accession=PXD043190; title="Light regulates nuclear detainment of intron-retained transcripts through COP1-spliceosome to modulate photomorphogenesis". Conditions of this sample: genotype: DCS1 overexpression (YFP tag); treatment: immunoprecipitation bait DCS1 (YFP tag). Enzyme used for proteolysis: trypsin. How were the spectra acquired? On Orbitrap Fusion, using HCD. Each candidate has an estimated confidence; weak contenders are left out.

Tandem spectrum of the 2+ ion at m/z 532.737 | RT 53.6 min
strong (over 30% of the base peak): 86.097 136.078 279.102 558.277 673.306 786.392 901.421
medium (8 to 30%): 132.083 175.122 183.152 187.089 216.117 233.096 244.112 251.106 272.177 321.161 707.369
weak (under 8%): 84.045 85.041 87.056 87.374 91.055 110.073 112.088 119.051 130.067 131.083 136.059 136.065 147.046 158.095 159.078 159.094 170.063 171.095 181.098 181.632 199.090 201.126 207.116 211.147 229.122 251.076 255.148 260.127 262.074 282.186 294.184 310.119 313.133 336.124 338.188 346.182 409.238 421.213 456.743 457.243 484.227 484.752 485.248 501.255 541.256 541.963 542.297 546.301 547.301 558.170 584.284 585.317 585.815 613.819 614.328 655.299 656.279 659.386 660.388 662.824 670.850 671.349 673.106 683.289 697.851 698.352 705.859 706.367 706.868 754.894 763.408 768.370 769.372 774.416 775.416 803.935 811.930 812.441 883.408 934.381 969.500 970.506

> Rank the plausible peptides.
YDIDGYYR
Est. probability: 0.99

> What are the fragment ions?
175.122 = y1, 338.188 = y2, 501.255 = y3, 558.277 = y4, 673.306 = y5, 786.392 = y6, 901.421 = y7, 279.102 = b2, 158.095 = y1-17, 321.161 = y2-17, 484.227 = y3-17, 541.256 = y4-17, 655.299 = y5-18, 656.279 = y5-17, 769.372 = y6-17, 883.408 = y7-18, 251.106 = a2, 201.126 = int(DI-28), 229.122 = int(DI), 336.124 = int(DGY), 86.097 = Imm-L/I, 112.088 = Imm-R-17, 136.078 = Imm-Y

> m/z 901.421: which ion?
The signal at m/z 901.421 is annotated y7: the last 7 residues (DIDGYYR), charge 1+.

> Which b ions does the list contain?
b2.

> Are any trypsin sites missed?
No.